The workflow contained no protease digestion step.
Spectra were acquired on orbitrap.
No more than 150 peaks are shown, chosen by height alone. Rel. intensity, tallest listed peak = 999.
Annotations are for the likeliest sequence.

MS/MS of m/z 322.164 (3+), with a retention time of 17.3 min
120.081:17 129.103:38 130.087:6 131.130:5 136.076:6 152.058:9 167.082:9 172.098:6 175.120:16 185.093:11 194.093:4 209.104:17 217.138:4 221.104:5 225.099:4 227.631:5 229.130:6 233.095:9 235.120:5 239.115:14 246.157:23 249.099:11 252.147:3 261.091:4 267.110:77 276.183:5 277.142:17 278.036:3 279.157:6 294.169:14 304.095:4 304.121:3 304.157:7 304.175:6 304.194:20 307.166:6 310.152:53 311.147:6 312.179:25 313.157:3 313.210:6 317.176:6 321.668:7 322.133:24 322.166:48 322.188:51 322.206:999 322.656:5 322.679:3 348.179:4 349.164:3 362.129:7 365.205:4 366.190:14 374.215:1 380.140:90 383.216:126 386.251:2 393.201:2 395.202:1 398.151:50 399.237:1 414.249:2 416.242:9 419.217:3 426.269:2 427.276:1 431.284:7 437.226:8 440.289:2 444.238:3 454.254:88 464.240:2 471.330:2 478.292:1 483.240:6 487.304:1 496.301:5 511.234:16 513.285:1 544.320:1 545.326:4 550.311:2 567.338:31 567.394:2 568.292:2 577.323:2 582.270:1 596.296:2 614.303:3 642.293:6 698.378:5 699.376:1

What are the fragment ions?
383.216,y3
380.140,b3-H2O
454.254,y4
267.110,b2
322.188,internal LAH
398.151,b3
322.166,precursor(3+)
567.338,y5
246.157,y2
209.104,internal AH
511.234,b4
366.190,y3-NH3
239.115,a2
294.169,internal HR
249.099,b2-H2O
233.095,internal EM-CO
437.226,y4-NH3
229.130,y2-NH3
483.240,a4
227.631,y4(2+)
698.378,y6
365.205,y3-H2O
261.091,internal EM
550.311,y5-NH3
478.292,internal LAHR
582.270,b5
699.376,y6+i

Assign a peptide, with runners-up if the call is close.
- HEMLAHRA (99%)

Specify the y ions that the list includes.
y2, y3, y4, y5 and y6.

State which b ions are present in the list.
b2, b3, b4 and b5.